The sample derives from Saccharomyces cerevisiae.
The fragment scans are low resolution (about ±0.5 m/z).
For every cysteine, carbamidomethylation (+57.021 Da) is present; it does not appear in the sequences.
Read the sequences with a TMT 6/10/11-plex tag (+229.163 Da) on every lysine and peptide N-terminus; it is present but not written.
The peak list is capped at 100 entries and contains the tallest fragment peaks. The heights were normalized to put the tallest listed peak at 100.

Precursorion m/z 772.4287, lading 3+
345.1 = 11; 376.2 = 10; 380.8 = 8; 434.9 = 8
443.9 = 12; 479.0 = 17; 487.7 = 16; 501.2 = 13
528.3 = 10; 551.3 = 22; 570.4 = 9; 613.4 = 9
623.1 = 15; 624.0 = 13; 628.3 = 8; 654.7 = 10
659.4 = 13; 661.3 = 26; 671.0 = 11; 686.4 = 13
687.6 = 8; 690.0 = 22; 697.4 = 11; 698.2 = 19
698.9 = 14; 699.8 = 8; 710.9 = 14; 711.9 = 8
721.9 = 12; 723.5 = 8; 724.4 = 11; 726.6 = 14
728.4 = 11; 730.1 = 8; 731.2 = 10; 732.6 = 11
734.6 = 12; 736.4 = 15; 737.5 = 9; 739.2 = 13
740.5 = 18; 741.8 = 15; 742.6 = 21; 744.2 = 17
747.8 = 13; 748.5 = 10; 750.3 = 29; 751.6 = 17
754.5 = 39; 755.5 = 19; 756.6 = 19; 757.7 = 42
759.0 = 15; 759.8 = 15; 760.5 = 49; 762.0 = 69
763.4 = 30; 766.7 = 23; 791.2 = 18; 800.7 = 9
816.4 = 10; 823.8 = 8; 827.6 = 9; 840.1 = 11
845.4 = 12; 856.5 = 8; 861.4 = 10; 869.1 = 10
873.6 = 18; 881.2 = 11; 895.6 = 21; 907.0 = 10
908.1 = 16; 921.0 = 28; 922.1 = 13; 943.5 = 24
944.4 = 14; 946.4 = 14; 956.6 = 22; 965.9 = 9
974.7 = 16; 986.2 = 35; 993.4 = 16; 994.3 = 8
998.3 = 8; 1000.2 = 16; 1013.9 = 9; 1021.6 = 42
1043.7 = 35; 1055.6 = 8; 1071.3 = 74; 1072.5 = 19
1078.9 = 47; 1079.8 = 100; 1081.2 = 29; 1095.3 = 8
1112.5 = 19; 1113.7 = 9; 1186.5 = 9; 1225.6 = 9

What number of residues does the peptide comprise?
18 residues.

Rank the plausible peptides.
1. SIACVLTVINEQQREAVR (prob. 99%)

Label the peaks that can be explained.
345.1 -> y3, 721.9 -> y12²⁺, 908.1 -> y15²⁺, 943.5 -> y16²⁺, 1000.2 -> y17²⁺, 501.2 -> b3, 661.3 -> b4, 760.5 -> b5, 873.6 -> b6, 974.7 -> b7, 986.2 -> b15²⁺, 1021.6 -> b16²⁺, 1071.3 -> b17²⁺, 956.6 -> b7-H2O, 1055.6 -> b8-H2O, 766.7 -> precursor-H2O³⁺

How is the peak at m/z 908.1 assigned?
The signal at m/z 908.1 is annotated y15²⁺: the last 15 residues (CVLTVINEQQREAVR), charge 2+.

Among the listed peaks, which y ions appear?
y3, y12, y15, y16 and y17.

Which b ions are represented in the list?
b3, b4, b5, b6, b7, b15, b16 and b17.

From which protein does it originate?
Large ribosomal subunit protein uL29A (RPL35A, P0CX84), residues 50 to 67; it is shared, with other genes numbering 1.